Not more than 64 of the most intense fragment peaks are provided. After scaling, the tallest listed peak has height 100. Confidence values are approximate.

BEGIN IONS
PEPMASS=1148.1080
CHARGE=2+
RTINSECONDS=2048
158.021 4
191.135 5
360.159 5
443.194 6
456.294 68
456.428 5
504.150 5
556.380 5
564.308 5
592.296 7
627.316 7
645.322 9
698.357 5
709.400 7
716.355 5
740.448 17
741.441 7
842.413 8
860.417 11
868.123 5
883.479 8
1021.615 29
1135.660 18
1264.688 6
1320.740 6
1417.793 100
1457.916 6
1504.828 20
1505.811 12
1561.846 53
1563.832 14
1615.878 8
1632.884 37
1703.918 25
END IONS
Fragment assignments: 360.159 is b3-H2O | 456.294 is y4 | 564.308 is a5 | 592.296 is b5 | 645.322 is b6-H2O | 709.400 is y14^2+ | 716.355 is b7-H2O | 740.448 is y7 | 860.417 is b9-H2O | 1021.615 is y10 | 1135.660 is y11 | 1320.740 is y13 | 1417.793 is y14 | 1504.828 is y15 | 1561.846 is y16 | 1632.884 is y17 | 1703.918 is y18
Leading candidate: FETTLAAGSPGQNPAINAVPAIR (confidence 90%)
Elemental formula: C101H163N29O32 | Error: -0.2 ppm | Intensity explained: 78% | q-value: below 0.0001 | Neutral mass: 2294.201 Da

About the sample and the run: Taxon: Ferrimicrobium acidiphilum DSM 19497. Sample conditions: strain: DSM 19497; material: cells. The enzyme used for digestion was trypsin. Which instrument and fragmentation? Orbitrap Fusion and HCD.